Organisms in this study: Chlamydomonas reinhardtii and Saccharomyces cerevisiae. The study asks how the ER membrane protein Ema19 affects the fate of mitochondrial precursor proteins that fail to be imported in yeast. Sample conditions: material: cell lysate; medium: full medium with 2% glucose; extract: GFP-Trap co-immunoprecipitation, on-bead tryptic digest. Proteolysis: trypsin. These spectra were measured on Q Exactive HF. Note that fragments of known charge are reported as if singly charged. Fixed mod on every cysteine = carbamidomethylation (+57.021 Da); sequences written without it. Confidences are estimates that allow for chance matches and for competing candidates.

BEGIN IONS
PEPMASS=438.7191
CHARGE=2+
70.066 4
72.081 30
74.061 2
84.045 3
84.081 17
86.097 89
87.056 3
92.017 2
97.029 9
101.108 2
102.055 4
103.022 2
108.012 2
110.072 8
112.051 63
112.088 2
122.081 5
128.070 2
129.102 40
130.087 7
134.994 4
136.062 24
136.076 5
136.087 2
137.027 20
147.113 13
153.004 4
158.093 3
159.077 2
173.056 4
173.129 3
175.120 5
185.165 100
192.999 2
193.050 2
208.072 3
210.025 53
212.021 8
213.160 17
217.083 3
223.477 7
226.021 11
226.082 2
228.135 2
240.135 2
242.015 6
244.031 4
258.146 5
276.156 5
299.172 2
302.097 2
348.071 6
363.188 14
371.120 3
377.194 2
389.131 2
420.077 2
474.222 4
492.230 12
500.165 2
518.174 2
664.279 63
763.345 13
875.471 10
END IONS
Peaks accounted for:
147.113	y1
276.156	y2
363.188	y3
492.230	y4
664.279	y6
763.345	y7
213.160	b2
129.102	y1-H2O
130.087	y1-NH3
258.146	y2-H2O
474.222	y4-H2O
185.165	a2
173.056	internal-GD
217.083	internal-ES
302.097	internal-GDE
389.131	internal-GDES
72.081	imm. V
84.045	imm. E-H2O
84.081	imm. K-NH3
86.097	imm. L/I
101.108	imm. K
102.055	imm. E
First choice: LVGDESEK (0.99)
Elemental formula: C36H61N9O16 | Monoisotopic mass: 875.4236 Da | Mass error: +0.0 ppm | Matched intensity: 60% | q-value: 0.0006